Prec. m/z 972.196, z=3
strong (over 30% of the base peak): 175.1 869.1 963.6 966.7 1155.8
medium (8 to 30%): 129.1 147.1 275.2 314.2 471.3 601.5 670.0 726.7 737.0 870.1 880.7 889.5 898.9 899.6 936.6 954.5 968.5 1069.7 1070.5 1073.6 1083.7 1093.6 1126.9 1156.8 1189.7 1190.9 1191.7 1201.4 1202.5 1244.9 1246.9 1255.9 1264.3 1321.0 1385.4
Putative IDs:
#1 LAELSQRFQQLQLQQQEKESNLKK (confidence 90%)
Modifications: none | Formula: C126H212N38O41 | Monoisotopic mass: 2913.5672 Da | Intensity explained: 21% | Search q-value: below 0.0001 | Organism: Mus musculus | Order not fixed by the main ion series: L1-E3, Q6-Q9, L11-Q12, L13-N21
Peak labels:
y1-H2O	129.1
y1	147.1
y2	275.2
b3	314.2
b10++	601.5
y12++	737.0
b9	1073.6
y19++	1201.4
y20++	1244.9
b21++	1264.3
b22++	1321.0

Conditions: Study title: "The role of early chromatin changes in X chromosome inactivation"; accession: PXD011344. The analysed material came from Mus musculus. Nuclear extracts, anti-FLAG M2 magnetic bead IP, on-bead trypsin/LysC digestion, C18 StageTip desalting; nano-LC on 50 cm C18 column, 100 min gradient, Orbitrap Fusion with HCD fragmentation and ion trap MS2; label-free quantification. Conditions of this sample: strain: TX1072 female embryonic stem cell line or derived clone; material: embryonic stem cell nuclear extract; extract: anti-FLAG immunoprecipitation, on-bead digest. Protein digestion was performed with trypsin. The instrument was Orbitrap Fusion, and the fragmentation method was HCD. Expect fragment mass errors of up to 0.5 m/z.